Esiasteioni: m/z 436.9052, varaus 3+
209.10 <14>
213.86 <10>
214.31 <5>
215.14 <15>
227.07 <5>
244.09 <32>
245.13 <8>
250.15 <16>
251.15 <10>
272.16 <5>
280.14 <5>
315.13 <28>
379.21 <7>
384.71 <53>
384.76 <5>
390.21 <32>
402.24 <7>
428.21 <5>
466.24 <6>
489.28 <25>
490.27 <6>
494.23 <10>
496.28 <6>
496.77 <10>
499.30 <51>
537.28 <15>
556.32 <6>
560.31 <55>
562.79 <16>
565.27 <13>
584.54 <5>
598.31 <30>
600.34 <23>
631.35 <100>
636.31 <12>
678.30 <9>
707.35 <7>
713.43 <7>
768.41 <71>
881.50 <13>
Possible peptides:
- LADQLHAAVGASR | 0.99
Mods: none | Bonds covered: 8 of 12 | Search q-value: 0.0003 | Peptide ends: one end was not made by the enzyme | Residues whose order the peaks leave open: D3-Q4, G10-R13
Peak identities: internal DQ 244.09 | internal LH 251.15 | a3+ 272.16 | internal HAA 280.14 | internal ADQ 315.13 | internal QLH 379.21 | y8++ 384.71 | y4+ 390.21 | b4+ 428.21 | y5+ 489.28 | y10-H2O++ 496.28 | y10-NH3++ 496.77 | y6+ 560.31 | y11++ 562.79 | y12++ 598.31 | y7+ 631.35 | y8+ 768.41 | y9+ 881.50

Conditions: The sample originates from Rattus norvegicus. Protease for the digest: trypsin. These spectra were measured on Q Exactive HF-X.